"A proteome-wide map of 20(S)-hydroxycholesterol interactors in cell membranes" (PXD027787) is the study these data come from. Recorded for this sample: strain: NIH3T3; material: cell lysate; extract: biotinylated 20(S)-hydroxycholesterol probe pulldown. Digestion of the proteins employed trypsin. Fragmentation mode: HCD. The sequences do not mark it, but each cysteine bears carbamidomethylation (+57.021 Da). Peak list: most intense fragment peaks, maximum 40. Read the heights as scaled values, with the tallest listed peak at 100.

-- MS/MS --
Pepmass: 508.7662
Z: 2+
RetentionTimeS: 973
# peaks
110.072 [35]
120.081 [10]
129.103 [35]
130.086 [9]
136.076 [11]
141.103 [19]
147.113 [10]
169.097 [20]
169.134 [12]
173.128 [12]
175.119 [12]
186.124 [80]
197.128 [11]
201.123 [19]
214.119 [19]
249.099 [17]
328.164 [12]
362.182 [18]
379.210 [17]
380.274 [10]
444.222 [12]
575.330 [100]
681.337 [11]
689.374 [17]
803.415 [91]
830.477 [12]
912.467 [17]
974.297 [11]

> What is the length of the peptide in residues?
The peptide has 9 residues.

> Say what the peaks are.
120.081 = immonium F | 169.134 = internal PV-CO | 175.119 = y1 | 186.124 = a2 | 197.128 = internal PV | 214.119 = b2 | 328.164 = b3 | 362.182 = y3-NH3 | 379.210 = y3 | 575.330 = y5 | 689.374 = y6 | 803.415 = y7

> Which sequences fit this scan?
NVNNPVFGR
Reliability: 0.99